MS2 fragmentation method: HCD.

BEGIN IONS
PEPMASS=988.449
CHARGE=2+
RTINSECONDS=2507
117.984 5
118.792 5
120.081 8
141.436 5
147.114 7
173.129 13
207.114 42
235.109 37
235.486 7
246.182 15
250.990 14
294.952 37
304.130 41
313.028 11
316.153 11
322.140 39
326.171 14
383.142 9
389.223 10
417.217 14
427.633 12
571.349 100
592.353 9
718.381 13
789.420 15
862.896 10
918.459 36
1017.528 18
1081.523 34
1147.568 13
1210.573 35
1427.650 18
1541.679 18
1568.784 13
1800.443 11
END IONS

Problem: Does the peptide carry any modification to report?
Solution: Yes, it is modified: oxidation on M12.

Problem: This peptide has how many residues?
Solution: 17 residues.

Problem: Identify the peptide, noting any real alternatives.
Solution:
  SFSIDSEEYEAM[Oxidation]PVEVK | confident, 99%

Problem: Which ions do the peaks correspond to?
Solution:
mz,ion
120.081,immonium F
147.114,y1
207.114,a2
235.109,b2
246.182,y2
304.130,b3-18
316.153,int(SID)
322.140,b3
326.171,int(PVE)
417.217,b4-18
571.349,y5
718.381,y6
789.420,y7
862.896,y15-17^2+
918.459,y8
1017.528,y9-64
1081.523,y9
1210.573,y10
1541.679,y13

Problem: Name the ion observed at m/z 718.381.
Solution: It is y6 at m/z 718.381: the last 6 residues (MPVEVK), charge 1+.

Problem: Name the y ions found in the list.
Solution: y1, y2, y5, y6, y7, y8, y9, y10 and y13.

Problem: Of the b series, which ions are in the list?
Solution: b2 and b3.